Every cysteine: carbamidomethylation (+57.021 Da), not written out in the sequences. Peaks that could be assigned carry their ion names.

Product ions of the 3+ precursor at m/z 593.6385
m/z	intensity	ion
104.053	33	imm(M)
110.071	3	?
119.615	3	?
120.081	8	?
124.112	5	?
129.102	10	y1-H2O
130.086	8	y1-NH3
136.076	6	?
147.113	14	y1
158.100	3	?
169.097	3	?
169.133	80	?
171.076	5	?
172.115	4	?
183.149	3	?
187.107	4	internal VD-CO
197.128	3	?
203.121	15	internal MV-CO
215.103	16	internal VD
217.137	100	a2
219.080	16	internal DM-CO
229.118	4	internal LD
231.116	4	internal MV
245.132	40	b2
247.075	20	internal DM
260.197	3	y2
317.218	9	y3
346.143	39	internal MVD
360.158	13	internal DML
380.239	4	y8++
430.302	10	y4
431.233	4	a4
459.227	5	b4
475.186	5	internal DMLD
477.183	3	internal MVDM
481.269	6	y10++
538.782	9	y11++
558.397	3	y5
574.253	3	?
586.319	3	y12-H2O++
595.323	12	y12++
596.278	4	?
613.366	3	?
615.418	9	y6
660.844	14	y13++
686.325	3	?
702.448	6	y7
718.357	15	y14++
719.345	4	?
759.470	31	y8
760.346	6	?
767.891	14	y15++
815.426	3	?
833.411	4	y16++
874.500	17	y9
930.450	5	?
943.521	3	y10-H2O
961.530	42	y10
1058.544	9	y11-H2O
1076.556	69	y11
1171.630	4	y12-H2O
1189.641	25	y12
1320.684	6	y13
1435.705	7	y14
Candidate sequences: {"IMVDMLDSDGSGKLGLK": "near certain, 99%"}
PTMs: none; Mass error: -1.0 ppm; Matched intensity: 82%; Bond coverage: 16 of 16; Species: Homo sapiens

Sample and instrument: The sample under study is from Homo sapiens. Recorded for this sample: material: right atrium biopsy; clinical group: mitral valve regurgitation; fraction: 1. Proteins were subjected to digestion with trypsin. How were the spectra acquired? On Q Exactive, using HCD.